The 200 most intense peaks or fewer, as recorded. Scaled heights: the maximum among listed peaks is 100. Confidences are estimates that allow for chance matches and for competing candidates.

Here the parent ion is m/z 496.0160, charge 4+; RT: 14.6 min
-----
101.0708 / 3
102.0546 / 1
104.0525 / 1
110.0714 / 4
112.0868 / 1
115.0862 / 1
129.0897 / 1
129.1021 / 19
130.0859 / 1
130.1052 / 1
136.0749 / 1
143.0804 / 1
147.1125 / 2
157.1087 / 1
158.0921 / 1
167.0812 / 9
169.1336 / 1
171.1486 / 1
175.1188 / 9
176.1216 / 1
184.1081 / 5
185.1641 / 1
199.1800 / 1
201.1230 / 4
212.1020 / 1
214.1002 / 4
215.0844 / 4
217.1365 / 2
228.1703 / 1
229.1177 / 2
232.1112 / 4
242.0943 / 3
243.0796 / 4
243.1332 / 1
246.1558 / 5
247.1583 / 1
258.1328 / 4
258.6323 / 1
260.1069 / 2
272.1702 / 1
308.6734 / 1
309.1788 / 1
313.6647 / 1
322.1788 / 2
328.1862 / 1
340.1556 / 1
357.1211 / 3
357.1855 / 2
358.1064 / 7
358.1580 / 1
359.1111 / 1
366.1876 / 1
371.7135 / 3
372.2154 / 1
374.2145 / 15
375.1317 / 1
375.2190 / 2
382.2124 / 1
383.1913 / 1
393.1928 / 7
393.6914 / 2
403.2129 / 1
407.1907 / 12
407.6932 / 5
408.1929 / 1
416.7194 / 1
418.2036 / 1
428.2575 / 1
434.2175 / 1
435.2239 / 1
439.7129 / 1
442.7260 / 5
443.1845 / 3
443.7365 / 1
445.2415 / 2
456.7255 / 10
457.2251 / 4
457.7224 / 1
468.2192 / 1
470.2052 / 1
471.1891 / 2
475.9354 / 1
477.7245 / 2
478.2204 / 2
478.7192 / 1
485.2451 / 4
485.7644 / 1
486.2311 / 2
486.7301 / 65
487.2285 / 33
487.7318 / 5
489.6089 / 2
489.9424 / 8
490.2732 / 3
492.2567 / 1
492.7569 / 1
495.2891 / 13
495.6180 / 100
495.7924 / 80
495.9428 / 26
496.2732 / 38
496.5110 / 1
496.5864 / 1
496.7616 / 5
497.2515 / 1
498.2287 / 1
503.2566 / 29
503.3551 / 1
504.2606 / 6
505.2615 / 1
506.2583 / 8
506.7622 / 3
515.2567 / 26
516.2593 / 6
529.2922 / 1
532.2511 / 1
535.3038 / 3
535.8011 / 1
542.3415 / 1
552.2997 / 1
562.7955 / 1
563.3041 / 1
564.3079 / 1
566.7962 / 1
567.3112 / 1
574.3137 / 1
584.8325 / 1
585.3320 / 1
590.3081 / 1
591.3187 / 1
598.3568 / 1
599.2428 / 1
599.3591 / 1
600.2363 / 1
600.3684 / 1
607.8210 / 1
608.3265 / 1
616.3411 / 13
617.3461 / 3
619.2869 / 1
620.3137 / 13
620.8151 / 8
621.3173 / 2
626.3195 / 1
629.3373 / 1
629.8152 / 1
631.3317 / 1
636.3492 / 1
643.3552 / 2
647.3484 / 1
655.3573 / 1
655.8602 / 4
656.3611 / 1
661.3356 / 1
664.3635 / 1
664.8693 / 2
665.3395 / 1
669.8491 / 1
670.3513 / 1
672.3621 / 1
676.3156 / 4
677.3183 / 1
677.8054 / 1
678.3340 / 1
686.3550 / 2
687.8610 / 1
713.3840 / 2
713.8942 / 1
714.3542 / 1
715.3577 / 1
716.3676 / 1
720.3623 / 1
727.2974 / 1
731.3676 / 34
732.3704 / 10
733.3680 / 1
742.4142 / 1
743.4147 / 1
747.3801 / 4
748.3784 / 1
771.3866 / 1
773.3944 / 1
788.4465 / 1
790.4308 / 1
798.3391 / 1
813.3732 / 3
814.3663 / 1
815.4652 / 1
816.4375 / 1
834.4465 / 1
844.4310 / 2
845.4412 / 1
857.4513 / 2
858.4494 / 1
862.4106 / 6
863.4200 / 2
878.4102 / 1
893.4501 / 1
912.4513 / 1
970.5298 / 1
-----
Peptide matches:
#1 GGRGQYGHVVIDVKPNER, secure, 99%
Modified residues: none; Monoisotopic mass: 1980.0290 Da; Error: +3.0 ppm; Explained intensity: 18%; Bond coverage: 10 of 17; Source protein: Elongation factor G (fusA, B2UMU2); Organism: Akkermansia muciniphila; Measured neutral mass: 1980.035 Da; Order taken from the database: G1-G7, N16-E17
Labelled peaks:
515.2567: y4
620.3137: b12 2+
407.1907: b8 2+
456.7255: b9 2+
175.1188: y1
506.2583: b10 2+
620.8151: b12 2+ M+1
516.2593: y4 M+1
407.6932: b8 2+ M+1
110.0714: immonium H
676.3156: b7
258.1328: y4 2+
457.2251: b9 2+ M+1
506.7622: b10 2+ M+1
101.0708: immonium Q
535.3038: y9 2+
371.7135: y6 2+
813.3732: b8
643.3552: y5
621.3173: b12 2+ M+2
857.4513: y7
322.1788: y5 2+
418.2036: y3
562.7955: b11 2+
485.7644: y8 2+
677.3183: b7 M+1
176.1216: y1 M+1
498.2287: y4-NH3
328.1862: internal-VID
669.8491: b13 2+
112.0868: immonium R-NH3
372.2154: y6 2+ M+1
970.5298: y8
584.8325: y10 2+
158.0921: y1-NH3
457.7224: b9 2+ M+2
742.4142: y6
157.1087: y1-H2O
670.3513: b13 2+ M+1
661.3356: b13-NH3 2+
626.3195: y5-NH3
408.1929: b8 2+ M+2
535.8011: y9 2+ M+1
136.0749: immonium Y
585.3320: y10 2+ M+1
102.0546: immonium E
743.4147: y6 M+1
858.4494: y7 M+1
313.6647: y5-NH3 2+
258.6323: y4 2+ M+1

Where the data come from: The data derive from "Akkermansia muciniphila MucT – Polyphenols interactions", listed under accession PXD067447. Origin (species): Akkermansia muciniphila ATCC BAA-835. Experimental condition: strain: MucT (ATCC BAA-835); material: cells; medium: basal medium; treatment: vehicle control; time: 12 h. Proteins were digested with trypsin. Peptides were fragmented with HCD and the spectra were recorded on Orbitrap Exploris 480.